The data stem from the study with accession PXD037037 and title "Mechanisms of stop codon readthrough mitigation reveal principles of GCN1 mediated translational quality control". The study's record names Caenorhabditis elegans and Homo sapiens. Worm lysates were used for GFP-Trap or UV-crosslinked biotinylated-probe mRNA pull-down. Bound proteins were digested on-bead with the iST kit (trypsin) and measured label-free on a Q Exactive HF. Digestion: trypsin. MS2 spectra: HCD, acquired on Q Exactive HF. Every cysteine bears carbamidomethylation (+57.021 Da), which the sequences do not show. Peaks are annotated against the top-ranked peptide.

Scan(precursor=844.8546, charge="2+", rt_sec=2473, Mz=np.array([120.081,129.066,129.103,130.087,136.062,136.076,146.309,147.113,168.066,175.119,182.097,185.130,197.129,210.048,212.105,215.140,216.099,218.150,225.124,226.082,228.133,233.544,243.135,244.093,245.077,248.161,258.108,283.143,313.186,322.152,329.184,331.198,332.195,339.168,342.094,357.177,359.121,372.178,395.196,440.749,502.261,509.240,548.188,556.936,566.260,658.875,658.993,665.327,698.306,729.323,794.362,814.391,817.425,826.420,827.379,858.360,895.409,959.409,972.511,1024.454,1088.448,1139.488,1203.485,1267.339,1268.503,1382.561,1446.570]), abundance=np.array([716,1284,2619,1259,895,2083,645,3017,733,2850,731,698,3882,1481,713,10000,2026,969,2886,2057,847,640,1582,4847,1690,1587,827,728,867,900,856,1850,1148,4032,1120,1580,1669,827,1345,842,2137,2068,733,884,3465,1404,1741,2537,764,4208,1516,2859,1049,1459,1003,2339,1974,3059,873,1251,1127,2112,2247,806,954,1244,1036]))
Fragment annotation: 129.103 [y1-H2O]; 130.087 [y1-NH3]; 136.076 [Y immonium]; 147.113 [y1]; 215.140 [a2]; 216.099 [int NE-CO]; 225.124 [b2-H2O]; 226.082 [int NE-H2O]; 228.133 [int IN]; 243.135 [b2]; 244.093 [int NE]; 245.077 [int ED]; 248.161 [y2]; 329.184 [a3]; 331.198 [y3-CH4SO]; 339.168 [b3-H2O]; 357.177 [b3]; 359.121 [int NED]; 395.196 [y3]; 502.261 [y5-CH4SO]; 509.240 [y4]; 566.260 [y5]; 665.327 [y6-CH4SO]; 729.323 [y6]; 858.360 [y7]; 959.409 [y8]; 1024.454 [y9-CH4SO]; 1088.448 [y9]; 1139.488 [y10-CH4SO]; 1203.485 [y10]; 1446.570 [y12]
Candidate: EINEDETEYGNM[Oxidation]TK
Confidence: almost certain, 99%
Other contenders: none found
Modifications: oxidation on M12
Calculated mass: 1687.6883 Da
Matched intensity: 64%
Protein match: WD repeat-containing protein 74 (CELE_T06E6.1, O45757)
Protein positions: 321-334
Organism: Caenorhabditis elegans
Neutral mass: 1687.695 Da